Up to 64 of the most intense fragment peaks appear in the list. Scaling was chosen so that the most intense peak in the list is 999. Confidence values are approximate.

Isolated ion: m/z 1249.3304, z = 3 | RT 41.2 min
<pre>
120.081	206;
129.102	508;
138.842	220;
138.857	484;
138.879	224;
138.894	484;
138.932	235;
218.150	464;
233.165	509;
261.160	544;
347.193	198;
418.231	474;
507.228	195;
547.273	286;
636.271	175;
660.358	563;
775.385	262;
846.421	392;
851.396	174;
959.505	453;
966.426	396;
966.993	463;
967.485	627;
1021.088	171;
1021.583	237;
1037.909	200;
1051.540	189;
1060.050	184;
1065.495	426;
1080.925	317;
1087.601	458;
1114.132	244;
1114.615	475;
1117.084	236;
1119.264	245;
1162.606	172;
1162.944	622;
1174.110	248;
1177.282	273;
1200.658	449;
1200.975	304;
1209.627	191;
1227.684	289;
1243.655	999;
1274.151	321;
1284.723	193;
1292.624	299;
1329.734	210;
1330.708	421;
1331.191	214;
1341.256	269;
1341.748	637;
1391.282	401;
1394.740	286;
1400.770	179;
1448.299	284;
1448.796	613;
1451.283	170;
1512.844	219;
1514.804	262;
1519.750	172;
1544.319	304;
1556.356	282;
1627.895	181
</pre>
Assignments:
* 218.150 = y2
* 347.193 = y3
* 418.231 = y4
* 547.273 = y5
* 660.358 = y6
* 775.385 = y7
* 846.421 = y8
* 959.505 = y9
* 1087.601 = y10
* 1329.734 = y12
* 1400.770 = y13
* 1514.804 = y14
* 1627.895 = y15
* 1021.088 = y19++
* 1227.684 = y23++
* 1448.299 = y27++
* 1162.606 = y32+++
* 261.160 = b2
* 507.228 = b4
* 636.271 = b5
* 851.396 = b7
* 966.426 = b8
* 1065.495 = b9
* 1292.624 = b11
* 1519.750 = b13
* 966.993 = b17++
* 1060.050 = b19++
* 129.102 = y1-H2O
* 1051.540 = b19-NH3++
* 233.165 = a2
* 1243.655 = prec-NH3+++
* 120.081 = Imm-F
* 1021.583 = y19++ M+1
* 1162.944 = y32+++ M+1
* 1448.796 = y27++ M+1
Top candidate: FLMDESKDVNINIGEKVSVLNAEIKLADIEAEAK (0.99)
Modified residues: none
Molecular formula: C164H273N41O56S
Theoretical neutral mass: 3744.9496 Da
Matched intensity: 57%
Backbone bonds with an ion: 23 of 33
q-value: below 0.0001
From protein: S-layer protein (slp, Q6M088)
Residues: 452-485
Taxon: Methanococcus maripaludis
Precursor neutral mass: 3744.969 Da
Order taken from the database: F1-L2, M3-D4, S6-K7, N10-I11, N12-I13, G14-E15, K16-V17, S18-V19, E23-I24, A33-K34

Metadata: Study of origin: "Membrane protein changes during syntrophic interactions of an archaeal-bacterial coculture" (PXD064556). Organisms in this study: Nitratidesulfovibrio vulgaris str. Hildenborough and Methanococcus maripaludis S2. Conditions of this sample: treatment: monoculture; material: whole cells; medium: CCMA medium, anaerobic, 37 °C; time: stationary phase. Peptides were generated by digestion with trypsin. MS instrument: Orbitrap Exploris 480 | fragmentation: HCD.